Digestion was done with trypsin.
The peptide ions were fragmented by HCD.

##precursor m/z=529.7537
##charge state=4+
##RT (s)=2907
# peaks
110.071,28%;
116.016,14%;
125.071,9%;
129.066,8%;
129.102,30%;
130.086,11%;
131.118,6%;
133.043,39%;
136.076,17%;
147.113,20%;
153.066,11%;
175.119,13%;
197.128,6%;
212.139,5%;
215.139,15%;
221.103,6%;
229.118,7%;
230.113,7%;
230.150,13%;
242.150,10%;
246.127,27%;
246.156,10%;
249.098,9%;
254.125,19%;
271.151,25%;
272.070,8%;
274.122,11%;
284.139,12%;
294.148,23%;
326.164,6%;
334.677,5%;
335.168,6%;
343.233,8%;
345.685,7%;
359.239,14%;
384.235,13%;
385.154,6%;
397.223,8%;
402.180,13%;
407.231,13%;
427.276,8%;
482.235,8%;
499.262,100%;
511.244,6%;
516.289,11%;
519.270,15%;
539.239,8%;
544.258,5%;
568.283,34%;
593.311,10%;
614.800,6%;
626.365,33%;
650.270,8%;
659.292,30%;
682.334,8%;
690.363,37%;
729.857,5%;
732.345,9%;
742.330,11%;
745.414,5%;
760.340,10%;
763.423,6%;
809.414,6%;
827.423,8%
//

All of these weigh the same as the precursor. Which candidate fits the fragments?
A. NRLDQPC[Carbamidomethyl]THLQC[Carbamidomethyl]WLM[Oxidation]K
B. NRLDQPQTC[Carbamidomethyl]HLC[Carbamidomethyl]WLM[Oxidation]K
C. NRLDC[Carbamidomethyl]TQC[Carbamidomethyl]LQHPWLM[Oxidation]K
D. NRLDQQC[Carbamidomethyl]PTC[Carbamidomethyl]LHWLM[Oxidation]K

Option C: NRLDC[Carbamidomethyl]TQC[Carbamidomethyl]LQHPWLM[Oxidation]K.

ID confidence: 99%
Fragment annotation:
* 147.113 = y1
* 294.148 = y2
* 407.231 = y3
* 593.311 = y4
* 690.363 = y5
* 345.685 = y5++
* 827.423 = y6
* 614.800 = y9++
* 271.151 = b2
* 384.235 = b3
* 499.262 = b4
* 659.292 = b5
* 760.340 = b6
* 129.102 = y1-H2O
* 130.086 = y1-NH3
* 230.150 = y2-CH4SO
* 343.233 = y3-CH4SO
* 626.365 = y5-CH4SO
* 763.423 = y6-CH4SO
* 254.125 = b2-NH3
* 482.235 = b4-NH3
* 742.330 = b6-H2O
* 732.345 = a6
* 229.118 = LD internal
* 230.113 = TQ internal
* 242.150 = LQ internal
* 246.127 = C[Carbamidomethyl]L-CO internal
* 274.122 = C[Carbamidomethyl]L internal
* 284.139 = PW internal
* 397.223 = PWL internal
* 402.180 = QC[Carbamidomethyl]L internal
* 539.239 = C[Carbamidomethyl]LQH internal
* 544.258 = PWLM[Oxidation] internal
* 110.071 = imm. H
* 133.043 = imm. C(cam)